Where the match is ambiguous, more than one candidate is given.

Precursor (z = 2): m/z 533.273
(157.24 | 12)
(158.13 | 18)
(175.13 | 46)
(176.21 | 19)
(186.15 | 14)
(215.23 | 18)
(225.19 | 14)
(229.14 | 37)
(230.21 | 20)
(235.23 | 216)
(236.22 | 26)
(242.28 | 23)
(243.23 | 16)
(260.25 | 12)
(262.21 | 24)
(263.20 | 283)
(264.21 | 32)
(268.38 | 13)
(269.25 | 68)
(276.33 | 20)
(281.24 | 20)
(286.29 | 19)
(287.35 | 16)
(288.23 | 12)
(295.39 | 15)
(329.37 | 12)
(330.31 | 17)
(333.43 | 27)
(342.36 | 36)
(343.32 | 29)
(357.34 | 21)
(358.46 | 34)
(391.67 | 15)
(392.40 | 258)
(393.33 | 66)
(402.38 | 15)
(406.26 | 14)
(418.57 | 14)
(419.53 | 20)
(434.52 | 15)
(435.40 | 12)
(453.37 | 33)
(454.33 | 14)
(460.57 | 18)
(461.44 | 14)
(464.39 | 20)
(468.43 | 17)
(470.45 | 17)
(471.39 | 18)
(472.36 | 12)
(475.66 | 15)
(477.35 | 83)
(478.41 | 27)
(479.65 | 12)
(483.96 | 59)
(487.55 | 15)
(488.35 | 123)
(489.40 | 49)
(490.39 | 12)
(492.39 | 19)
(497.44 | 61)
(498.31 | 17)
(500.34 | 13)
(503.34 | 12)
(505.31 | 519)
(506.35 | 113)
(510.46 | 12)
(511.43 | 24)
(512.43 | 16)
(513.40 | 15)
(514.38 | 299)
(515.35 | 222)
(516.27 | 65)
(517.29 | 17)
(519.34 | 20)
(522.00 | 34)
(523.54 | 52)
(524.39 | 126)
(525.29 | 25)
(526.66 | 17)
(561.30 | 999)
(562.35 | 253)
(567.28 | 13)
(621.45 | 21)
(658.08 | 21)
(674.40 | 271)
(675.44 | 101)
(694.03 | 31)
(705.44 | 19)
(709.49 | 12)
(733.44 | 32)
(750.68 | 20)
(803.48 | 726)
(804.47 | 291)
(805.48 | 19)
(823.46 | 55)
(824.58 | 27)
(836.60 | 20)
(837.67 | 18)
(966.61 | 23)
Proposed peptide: VYELPMASR
Reliability: 0.99
Modified residues: none | Explained intensity: 66% | Backbone bonds with an ion: 8 of 8 | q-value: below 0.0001 | Precursor neutral mass: 1064.531 Da
Annotation:
175.13,y(1)
262.21,y(2)
464.39,y(4)
561.30,y(5)
281.24,y(5)²⁺
674.40,y(6)
803.48,y(7)
966.61,y(8)
483.96,y(8)²⁺
263.20,b(2)
392.40,b(3)
505.31,b(4)
733.44,b(6)
804.47,b(7)
235.23,a(2)
477.35,a(4)
524.39,parent-H2O²⁺
393.33,b(3) 13C
506.35,b(4) 13C
562.35,y(5) 13C
675.44,y(6) 13C
805.48,b(7) 13C

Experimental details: The study covers Bathymodiolus thermophilus and Bathymodiolus azoricus. Sample conditions: material: gill tissue. Enzymatic digestion was performed using trypsin. Fragment masses are of low resolution, good to about 0.5 m/z.